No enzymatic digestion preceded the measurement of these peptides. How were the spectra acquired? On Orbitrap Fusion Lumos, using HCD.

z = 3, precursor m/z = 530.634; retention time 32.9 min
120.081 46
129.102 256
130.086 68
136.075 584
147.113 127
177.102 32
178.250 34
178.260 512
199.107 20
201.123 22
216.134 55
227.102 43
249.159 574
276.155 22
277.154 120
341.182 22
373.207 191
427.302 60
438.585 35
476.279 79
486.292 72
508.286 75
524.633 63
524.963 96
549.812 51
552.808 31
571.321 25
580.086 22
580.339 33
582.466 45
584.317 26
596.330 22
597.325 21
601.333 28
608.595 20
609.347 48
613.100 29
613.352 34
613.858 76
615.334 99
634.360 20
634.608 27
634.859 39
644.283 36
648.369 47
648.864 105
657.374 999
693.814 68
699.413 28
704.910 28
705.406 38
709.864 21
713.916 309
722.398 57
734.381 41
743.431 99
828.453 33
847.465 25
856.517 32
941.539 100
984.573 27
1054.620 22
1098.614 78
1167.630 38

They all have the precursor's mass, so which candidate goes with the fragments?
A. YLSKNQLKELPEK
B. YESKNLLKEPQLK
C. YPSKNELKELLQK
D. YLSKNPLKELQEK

The answer is YLSKNQLKELPEK, option A.

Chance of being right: 99%
Ions assigned: 129.102 y1-H2O, 130.086 y1-NH3, 136.075 Imm-Y, 147.113 y1, 199.107 internal-PE-CO, 201.123 internal-LS, 216.134 internal-SK, 227.102 internal-PE, 249.159 a2, 276.155 y2, 277.154 b2, 373.207 y3, 438.585 y11(3+), 476.279 y12(3+), 486.292 y4, 524.633 precursor-H2O(3+), 524.963 precursor-NH3(3+), 549.812 y9(2+), 552.808 b9(2+), 597.325 y5-H2O, 609.347 b10(2+), 613.858 y10(2+), 615.334 y5, 648.369 y11-H2O(2+), 648.864 b11-H2O(2+), 657.374 y11(2+), 704.910 y12-H2O(2+), 705.406 y12-NH3(2+), 713.916 y12(2+), 722.398 b12(2+), 734.381 b6, 743.431 y6, 847.465 b7, 856.517 y7, 984.573 y8, 1098.614 y9